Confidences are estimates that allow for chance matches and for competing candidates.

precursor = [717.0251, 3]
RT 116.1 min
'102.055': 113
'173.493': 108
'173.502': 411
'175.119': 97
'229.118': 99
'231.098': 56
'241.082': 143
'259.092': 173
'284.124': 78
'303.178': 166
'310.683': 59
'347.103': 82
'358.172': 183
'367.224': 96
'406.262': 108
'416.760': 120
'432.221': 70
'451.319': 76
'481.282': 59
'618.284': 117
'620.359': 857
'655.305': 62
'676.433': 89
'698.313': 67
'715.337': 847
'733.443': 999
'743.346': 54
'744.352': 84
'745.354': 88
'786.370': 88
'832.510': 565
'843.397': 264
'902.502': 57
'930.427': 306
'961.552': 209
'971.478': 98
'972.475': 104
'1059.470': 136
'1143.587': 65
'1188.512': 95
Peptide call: (tmtpro)-TVDIVEEESGAPGEEQR (secure)
Formula: C83[13C]7H146N22[15N]2O36
Backbone bonds with an ion: 14 of 16
Order not shown by the fragments: V2-D3, G13-E14
Interpreted peaks:
| m/z | ion |
|---|---|
| 102.055 | imm. E |
| 175.119 | y1 |
| 229.118 | int. DI |
| 231.098 | int. EE-CO |
| 241.082 | int. EE-H2O |
| 259.092 | int. EE |
| 284.124 | int. PGE |
| 303.178 | y2 |
| 358.172 | y6^2 |
| 406.262 | b1 |
| 432.221 | y3 |
| 618.284 | y5 |
| 620.359 | b3 |
| 698.313 | y6-NH3 |
| 715.337 | y6 |
| 733.443 | b4 |
| 786.370 | y7 |
| 832.510 | b5 |
| 843.397 | y8 |
| 930.427 | y9 |
| 961.552 | b6 |
| 1059.470 | y10 |
| 1188.512 | y11 |

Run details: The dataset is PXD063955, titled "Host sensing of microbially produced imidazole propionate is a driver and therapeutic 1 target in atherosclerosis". Species: Mus musculus. Cells lysed in 2% SDS/TCEP buffer with protease and phosphatase inhibitors, boiled, clarified; protein digested and analysed by LC-MS/MS on an Orbitrap Fusion, likely isobaric-labelled multiplexes with peptide fractions. Enzymatic digestion was performed using trypsin. Instrument: Orbitrap Fusion; fragmentation: HCD.